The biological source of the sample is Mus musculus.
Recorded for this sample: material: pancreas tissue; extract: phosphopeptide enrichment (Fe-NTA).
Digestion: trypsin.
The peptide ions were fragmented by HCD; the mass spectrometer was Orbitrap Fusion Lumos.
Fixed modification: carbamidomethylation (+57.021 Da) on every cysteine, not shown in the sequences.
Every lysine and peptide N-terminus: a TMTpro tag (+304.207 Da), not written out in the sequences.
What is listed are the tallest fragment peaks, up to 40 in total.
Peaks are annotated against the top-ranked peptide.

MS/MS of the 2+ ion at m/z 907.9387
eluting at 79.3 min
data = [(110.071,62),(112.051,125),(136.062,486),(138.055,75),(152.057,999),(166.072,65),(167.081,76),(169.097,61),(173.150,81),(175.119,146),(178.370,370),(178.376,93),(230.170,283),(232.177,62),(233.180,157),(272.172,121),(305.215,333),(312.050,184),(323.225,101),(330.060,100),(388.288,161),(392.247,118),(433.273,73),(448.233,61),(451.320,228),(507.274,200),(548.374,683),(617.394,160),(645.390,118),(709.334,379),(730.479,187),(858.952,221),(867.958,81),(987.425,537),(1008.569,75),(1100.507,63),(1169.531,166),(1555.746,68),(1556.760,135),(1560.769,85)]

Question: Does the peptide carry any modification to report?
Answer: Yes, the peptide bears phosphorylation on S8.

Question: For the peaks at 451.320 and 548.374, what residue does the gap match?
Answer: Gap 97.054: proline (P), residue mass 97.053.

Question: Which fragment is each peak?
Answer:
| m/z | ion |
|---|---|
| 305.215 | cleaved tag |
| 392.247 | b_1 |
| 451.320 | y_1 |
| 507.274 | b_2 |
| 548.374 | y_2 |
| 617.394 | y_3-98 |
| 709.334 | b_4 |
| 730.479 | y_4-98 |
| 858.952 | prec-98^2 |
| 987.425 | b_6 |
| 1008.569 | y_6-98 |
| 1100.507 | b_7 |
| 1169.531 | b_8-98 |

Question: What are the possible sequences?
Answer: SDSDYDLS(ph)PK
Estimated probability: 99%